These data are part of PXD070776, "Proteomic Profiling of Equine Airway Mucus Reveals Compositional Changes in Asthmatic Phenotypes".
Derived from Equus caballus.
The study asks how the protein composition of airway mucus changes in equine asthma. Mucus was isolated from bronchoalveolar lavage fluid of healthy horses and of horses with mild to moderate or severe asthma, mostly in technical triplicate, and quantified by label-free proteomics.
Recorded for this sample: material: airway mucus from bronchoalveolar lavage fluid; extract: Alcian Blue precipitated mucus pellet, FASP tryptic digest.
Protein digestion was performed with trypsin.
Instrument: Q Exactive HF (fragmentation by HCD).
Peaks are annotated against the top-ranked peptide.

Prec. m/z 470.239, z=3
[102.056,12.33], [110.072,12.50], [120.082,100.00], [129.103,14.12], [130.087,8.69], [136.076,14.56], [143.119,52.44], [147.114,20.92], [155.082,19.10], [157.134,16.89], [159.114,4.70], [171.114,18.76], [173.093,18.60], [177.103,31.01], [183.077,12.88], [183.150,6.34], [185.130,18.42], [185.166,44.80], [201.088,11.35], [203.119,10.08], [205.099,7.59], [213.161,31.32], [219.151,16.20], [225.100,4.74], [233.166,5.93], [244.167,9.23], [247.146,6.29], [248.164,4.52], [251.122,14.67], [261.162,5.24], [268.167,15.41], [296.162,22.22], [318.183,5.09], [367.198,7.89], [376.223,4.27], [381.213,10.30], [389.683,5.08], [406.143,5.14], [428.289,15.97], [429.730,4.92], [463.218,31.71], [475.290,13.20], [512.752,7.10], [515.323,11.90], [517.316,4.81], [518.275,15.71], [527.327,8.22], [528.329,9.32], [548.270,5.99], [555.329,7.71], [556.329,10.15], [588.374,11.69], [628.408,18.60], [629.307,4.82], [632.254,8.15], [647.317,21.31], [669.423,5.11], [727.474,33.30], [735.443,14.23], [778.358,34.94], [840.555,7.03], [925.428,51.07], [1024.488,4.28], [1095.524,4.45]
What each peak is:
ion	m/z
y1	147.114
y3	381.213
y4	518.275
y5	647.317
y6	778.358
y6^2	389.683
y7	925.428
y7^2	463.218
y8	1024.488
y8^2	512.752
y9	1095.524
y9^2	548.270
b2	201.088
y1-18	129.103
y1-17	130.087
y5-18	629.307
b2-18	183.077
b3-18	296.162
b4-18	367.198
a1	102.056
a2	173.093
internal AV-28	143.119
internal AI-28	157.134
internal AV	171.114
internal AI	185.130
internal VF-28	219.151
internal HS	225.100
internal VF	247.146
internal AVF	318.183
Imm-H	110.072
Imm-F	120.082
Rank 1: EAIAVFMEHSFK
Reliability: 99%
Not ruled out: none
Mods: none
Cleavages seen: 9 of 11
Order not fixed by the main ion series: E1-A2, S10-F11